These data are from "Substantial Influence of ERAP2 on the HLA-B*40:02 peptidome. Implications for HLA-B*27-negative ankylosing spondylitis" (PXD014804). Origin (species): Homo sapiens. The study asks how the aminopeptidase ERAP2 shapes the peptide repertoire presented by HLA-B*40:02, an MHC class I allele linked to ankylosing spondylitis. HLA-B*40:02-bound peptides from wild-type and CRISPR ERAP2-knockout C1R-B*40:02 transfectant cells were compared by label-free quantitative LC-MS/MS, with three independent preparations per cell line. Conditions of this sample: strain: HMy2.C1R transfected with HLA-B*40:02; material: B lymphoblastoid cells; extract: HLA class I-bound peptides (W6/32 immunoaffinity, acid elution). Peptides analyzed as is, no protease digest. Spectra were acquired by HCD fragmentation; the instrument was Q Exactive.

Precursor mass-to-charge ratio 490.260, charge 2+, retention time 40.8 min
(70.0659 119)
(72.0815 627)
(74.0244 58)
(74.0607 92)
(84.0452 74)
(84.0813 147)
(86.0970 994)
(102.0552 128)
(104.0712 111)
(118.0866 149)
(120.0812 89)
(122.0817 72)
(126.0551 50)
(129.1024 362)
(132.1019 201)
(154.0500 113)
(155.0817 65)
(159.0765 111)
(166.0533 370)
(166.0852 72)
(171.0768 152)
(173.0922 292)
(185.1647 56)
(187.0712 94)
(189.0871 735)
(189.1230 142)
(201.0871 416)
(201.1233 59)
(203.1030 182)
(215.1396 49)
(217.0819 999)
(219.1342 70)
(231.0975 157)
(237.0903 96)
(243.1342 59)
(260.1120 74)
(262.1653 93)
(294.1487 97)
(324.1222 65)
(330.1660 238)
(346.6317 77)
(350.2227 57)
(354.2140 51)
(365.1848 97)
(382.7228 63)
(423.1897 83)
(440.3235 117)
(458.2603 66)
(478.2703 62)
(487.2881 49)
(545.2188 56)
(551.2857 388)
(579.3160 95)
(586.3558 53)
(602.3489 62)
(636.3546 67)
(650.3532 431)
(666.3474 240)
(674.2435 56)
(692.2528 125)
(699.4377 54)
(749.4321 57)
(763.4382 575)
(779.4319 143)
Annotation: 166.0533 is y1+ +M[Oxidation]; 237.0903 is y2+ +A; 324.1222 is y3+ +S; 423.1897 is y4+ +V; 551.2857 is y5+ +K; 650.3532 is y6+ +V; 763.4382 is y7+ +L; 217.0819 is b2+ +SE; 330.1660 is b3+ +L; 173.0922 is y2-CH4SO+; 487.2881 is y5-CH4SO+; 586.3558 is y6-CH4SO+; 699.4377 is y7-CH4SO+; 189.0871 is a2+; 458.2603 is parent-CH4SO++; 159.0765 is internal SA; 215.1396 is internal EL-CO; 243.1342 is internal EL; 440.3235 is internal LVKV; 72.0815 is imm. V; 84.0452 is imm. E-H2O; 84.0813 is imm. K-NH3; 86.0970 is imm. L/I; 102.0552 is imm. E
What it could be:
- SELVKVSAM[Oxidation] (firm, 99%)
Mods: oxidation on M9; Molecular formula: C41H74N10O15S; Calculated mass: 978.5056 Da; Backbone bonds with an ion: 7 of 8; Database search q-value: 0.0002; From protein: Mediator of RNA polymerase II transcription subunit 24 (MED24, O75448); Residues: 953-961; Measured neutral mass: 978.505 Da